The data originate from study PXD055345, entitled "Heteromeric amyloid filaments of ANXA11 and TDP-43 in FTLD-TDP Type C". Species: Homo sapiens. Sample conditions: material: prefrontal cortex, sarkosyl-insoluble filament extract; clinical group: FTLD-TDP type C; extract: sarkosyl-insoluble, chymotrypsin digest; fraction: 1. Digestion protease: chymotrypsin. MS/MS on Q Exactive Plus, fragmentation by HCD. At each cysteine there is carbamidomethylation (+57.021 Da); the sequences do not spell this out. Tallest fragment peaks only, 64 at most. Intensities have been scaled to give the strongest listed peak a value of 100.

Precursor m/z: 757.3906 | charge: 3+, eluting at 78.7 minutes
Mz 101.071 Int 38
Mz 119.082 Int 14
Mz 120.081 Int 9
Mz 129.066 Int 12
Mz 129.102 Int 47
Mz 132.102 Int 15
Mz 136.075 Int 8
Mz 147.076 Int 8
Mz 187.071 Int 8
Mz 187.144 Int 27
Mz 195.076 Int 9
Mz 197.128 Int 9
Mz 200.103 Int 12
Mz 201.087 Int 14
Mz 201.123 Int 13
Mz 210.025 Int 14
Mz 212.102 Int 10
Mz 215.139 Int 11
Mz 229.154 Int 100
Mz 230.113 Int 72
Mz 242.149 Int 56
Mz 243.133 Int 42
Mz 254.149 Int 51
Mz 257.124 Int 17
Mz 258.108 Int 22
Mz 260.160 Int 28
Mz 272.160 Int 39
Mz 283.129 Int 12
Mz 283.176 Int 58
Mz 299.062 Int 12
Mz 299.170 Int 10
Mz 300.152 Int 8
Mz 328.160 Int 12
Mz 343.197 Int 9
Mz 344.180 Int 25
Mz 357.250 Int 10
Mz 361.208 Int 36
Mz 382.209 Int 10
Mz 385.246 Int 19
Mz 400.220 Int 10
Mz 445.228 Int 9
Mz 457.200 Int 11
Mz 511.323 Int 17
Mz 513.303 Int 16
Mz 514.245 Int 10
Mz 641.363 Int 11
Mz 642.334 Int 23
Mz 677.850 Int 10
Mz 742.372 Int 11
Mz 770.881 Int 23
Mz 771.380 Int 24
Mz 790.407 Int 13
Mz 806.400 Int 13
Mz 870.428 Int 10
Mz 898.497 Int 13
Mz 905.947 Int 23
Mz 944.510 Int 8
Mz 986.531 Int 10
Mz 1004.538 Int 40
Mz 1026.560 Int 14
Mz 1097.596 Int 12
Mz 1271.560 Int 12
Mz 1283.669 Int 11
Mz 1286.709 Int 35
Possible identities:
  ASILQQKEQAGEAEGAQAVTQL (confidence 99%)
PTMs: none; Monoisotopic mass: 2269.1550 Da; Error: -2.2 ppm; Matched intensity: 50%; Bonds covered: 17 of 21; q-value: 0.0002; Protein: AP-3 complex subunit delta-1 (AP3D1, O14617); Protein positions: 531-552; Taxon: Homo sapiens; Precursor neutral mass: 2269.150 Da; Stretches of unproven order: A1-I3, K7-E8, G11-E12
Matched peaks: [(101.071, "Imm-Q"), (132.102, "y1+"), (242.149, "y2-H2O+"), (243.133, "y2-NH3+"), (254.149, "b3-H2O+"), (257.124, "int(QAG)"), (258.108, "int(AGE)"), (260.160, "y2+"), (272.160, "b3+"), (299.170, "int(QAV)"), (328.160, "int(GAQA)"), (343.197, "y3-H2O+"), (344.180, "y3-NH3+"), (357.250, "a4+"), (361.208, "y3+"), (385.246, "b4+"), (400.220, "int(QAVT)"), (513.303, "b5+"), (641.363, "b6+"), (642.334, "b12++"), (677.850, "b13++"), (742.372, "b14++"), (770.881, "b15++"), (771.380, "b15++ isotope"), (806.400, "b16++"), (870.428, "b17++"), (898.497, "b8+"), (905.947, "b18++"), (1026.560, "b9+"), (1097.596, "b10+"), (1283.669, "b12+")]